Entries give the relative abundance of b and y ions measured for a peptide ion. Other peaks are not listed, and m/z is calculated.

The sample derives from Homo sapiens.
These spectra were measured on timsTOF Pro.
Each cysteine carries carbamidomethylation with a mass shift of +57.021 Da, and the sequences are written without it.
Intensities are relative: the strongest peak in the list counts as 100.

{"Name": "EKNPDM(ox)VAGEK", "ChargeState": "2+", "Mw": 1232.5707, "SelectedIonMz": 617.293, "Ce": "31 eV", "data": {"976.440": [47, "y9"],"958.430": [10, "b9"],"862.398": [100, "y8"],"765.345": [28, "y7"],"650.318": [44, "y6"],"584.267": [42, "b5"],"503.282": [87, "y5"],"404.214": [58, "y4"],"372.188": [47, "b3"],"333.177": [42, "y3"],"258.145": [53, "b2"]}}

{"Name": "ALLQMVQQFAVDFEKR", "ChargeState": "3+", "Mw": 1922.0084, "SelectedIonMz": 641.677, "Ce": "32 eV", "data": {"1497.752": [54, "y12"],"1366.711": [15, "y11"],"1267.643": [27, "y10"],"1139.584": [18, "y9"],"1011.526": [47, "y8"],"869.951": [35, "y14(2+)"],"864.457": [54, "y7"],"813.409": [43, "y13(2+)"],"793.420": [54, "y6"],"784.439": [25, "b7"],"749.380": [63, "y12(2+)"],"694.352": [100, "y5"],"683.859": [32, "y11(2+)"],"656.380": [32, "b6"],"634.325": [54, "y10(2+)"],"579.325": [32, "y4"],"570.296": [76, "y9(2+)"],"557.312": [46, "b5"],"506.267": [33, "y8(2+)"],"432.257": [28, "y3"],"426.271": [46, "b4"],"303.214": [57, "y2"],"298.213": [32, "b3"]}}

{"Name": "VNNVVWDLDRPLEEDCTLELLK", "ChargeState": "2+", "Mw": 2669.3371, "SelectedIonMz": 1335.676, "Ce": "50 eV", "data": {"991.513": [35, "y8"],"940.489": [81, "b8"],"876.486": [100, "y7"],"827.405": [75, "b7"],"526.298": [47, "b5"],"373.281": [69, "y3"]}}

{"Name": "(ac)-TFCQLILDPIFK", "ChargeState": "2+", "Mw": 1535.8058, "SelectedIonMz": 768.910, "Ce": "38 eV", "data": {"1246.686": [29, "y10"],"1086.656": [28, "y9"],"958.597": [47, "y8"],"918.475": [6, "b7"],"845.513": [51, "y7"],"805.391": [23, "b6"],"732.429": [53, "y6"],"692.307": [32, "b5"],"619.345": [27, "y5"],"504.318": [100, "y4"],"451.165": [12, "b3"],"407.265": [32, "y3"],"294.181": [34, "y2"],"291.134": [41, "b2"]}}